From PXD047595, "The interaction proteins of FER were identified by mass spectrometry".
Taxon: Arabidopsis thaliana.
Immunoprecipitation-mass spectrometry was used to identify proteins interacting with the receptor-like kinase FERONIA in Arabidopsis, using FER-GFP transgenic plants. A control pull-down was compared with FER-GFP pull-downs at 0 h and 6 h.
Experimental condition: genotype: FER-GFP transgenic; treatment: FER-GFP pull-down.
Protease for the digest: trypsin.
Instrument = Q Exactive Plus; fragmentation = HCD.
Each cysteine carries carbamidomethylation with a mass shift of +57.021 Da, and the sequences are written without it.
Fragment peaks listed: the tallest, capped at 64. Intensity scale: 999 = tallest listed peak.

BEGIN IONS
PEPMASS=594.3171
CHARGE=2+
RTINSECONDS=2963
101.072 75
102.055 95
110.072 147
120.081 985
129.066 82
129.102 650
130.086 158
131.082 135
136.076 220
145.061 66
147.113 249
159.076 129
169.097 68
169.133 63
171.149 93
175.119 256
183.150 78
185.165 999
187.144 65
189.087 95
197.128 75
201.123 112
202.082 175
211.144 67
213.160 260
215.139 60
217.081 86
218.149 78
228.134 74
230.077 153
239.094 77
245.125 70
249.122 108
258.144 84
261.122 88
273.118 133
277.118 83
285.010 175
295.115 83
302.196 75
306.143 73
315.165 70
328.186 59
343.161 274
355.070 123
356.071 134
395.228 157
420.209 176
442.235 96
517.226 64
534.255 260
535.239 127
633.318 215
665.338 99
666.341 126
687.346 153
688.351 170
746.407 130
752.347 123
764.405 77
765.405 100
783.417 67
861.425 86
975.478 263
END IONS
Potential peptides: {"VINDLVNGSEK": 0.99}
Formula: C50H86N14O19; Precursor mass error: +0.2 ppm; Matched intensity: 41%; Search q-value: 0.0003; Observed mass: 1186.620 Da; Residues whose order the peaks leave open: V1-I2, G8-E10
Peak labels: E immonium (102.055) | y1-H2O (129.102) | y1-NH3 (130.086) | y1 (147.113) | a2 (185.165) | b2 (213.160) | y2-H2O (258.144) | internal-DLV (328.186) | internal-IND (343.161) | y4 (420.209) | b4 (442.235) | y5-NH3 (517.226) | y5 (534.255) | y6 (633.318) | y7 (746.407) | y8 (861.425) | y9 (975.478)